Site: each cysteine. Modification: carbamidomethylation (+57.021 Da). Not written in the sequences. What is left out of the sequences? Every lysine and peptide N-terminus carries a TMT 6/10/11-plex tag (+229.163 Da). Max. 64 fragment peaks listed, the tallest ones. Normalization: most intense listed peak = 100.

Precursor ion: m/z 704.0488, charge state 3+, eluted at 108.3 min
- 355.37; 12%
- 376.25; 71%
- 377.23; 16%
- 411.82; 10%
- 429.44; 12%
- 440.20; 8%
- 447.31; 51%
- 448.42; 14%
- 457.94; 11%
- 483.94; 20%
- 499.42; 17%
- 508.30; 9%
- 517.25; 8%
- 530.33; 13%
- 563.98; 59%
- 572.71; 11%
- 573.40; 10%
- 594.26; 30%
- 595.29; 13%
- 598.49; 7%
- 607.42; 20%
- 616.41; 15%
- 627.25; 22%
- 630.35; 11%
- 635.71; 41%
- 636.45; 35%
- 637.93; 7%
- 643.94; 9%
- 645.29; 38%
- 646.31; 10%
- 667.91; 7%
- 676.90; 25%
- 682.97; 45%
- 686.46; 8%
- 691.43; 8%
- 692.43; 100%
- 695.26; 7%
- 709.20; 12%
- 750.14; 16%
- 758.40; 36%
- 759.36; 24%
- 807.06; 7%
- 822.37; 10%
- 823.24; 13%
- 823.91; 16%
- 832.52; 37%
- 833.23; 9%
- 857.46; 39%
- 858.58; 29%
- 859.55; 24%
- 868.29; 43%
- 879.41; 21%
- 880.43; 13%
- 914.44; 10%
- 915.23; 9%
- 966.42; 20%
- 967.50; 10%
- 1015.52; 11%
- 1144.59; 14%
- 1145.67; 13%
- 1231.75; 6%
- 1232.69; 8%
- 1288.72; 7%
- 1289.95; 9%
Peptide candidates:
- VGMLQVGTESGLDM(ox)AK, probability 99%
Chemical formula: C84[13C]8H158N20[15N]2O29S2
Cleavages seen: 13 of 15
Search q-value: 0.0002
Source protein: Narbonolide/10-deoxymethynolide synthase PikA1 (PAPYR_8948, A0ABQ8U9J5)
Location: 6773-6788
Precursor neutral mass: 2109.125 Da
Stretches of unproven order: V1-M3
Interpreted peaks: 692.43 -> b(12)-H2O++; 376.25 -> y(1); 563.98 -> b(9)-H2O++; 447.31 -> y(2); 868.29 -> b(15)++; 635.71 -> b(11)-H2O++; 857.46 -> b(6); 645.29 -> b(11)++; 832.52 -> b(14)++; 758.40 -> b(5); 594.26 -> y(3); 676.90 -> y(11)++; 627.25 -> y(10)++; 879.41 -> y(6); 966.42 -> y(7); 483.94 -> y(7)++; 607.42 -> b(10)-H2O++; 499.42 -> b(8)-H2O++; 377.23 -> y(1) 13C; 616.41 -> b(10)++; 1144.59 -> b(9); 448.42 -> y(2) 13C; 880.43 -> y(6) 13C; 595.29 -> y(3) 13C; 709.20 -> y(4); 355.37 -> y(4)++; 572.71 -> b(9)++; 630.35 -> b(4); 1015.52 -> b(8); 967.50 -> y(7) 13C; 822.37 -> y(5); 914.44 -> b(7); 411.82 -> y(5)++; 508.30 -> b(8)++; 691.43 -> y(4)-H2O; 517.25 -> b(3); 440.20 -> y(6)++; 667.91 -> y(11)-H2O++; 1288.72 -> b(11); 1231.75 -> b(10)

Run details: The biological source of the sample is Paratrimastix pyriformis. Sample details: material: cells; tmt channels: differential centrifugation subcellular fractions (LOPIT). The digestion used trypsin. The spectra come from Orbitrap Fusion, and fragmentation was by CID. The fragment scans are low resolution (about ±0.5 m/z).